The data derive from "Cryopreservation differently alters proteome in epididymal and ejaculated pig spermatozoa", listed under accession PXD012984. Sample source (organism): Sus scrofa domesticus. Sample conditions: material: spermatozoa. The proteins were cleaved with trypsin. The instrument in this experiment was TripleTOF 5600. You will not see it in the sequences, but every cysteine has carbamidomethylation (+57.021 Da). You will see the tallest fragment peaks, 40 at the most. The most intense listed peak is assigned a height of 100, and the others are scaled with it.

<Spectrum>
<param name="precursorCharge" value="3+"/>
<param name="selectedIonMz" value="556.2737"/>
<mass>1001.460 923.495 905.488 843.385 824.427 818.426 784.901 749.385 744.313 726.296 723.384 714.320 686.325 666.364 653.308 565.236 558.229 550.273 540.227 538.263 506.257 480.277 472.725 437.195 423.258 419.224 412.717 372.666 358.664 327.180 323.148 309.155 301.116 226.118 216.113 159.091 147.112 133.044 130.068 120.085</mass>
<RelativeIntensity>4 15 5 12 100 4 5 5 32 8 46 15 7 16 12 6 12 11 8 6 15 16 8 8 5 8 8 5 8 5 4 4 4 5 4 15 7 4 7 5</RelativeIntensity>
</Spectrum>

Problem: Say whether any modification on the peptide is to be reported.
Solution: None.

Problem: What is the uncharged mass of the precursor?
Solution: In daltons, 1665.799, from (m/z − 1.00728) × 3.

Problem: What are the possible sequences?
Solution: APQTCWVTGWGYLK (99%)

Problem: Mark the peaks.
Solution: Imm-C(cam) = 133.04 | y1 = 147.11 | Imm-W = 159.09 | int(PQ) = 226.12 | y7++ = 412.72 | y3 = 423.26 | y4 = 480.28 | b5-H2O = 540.23 | parent-H2O+++ = 550.27 | b5 = 558.23 | y5 = 666.36 | y6 = 723.38 | b6-H2O = 726.30 | b6 = 744.31 | y7 = 824.43 | b7 = 843.39 | y8-H2O = 905.49 | y8 = 923.50 | b9 = 1001.46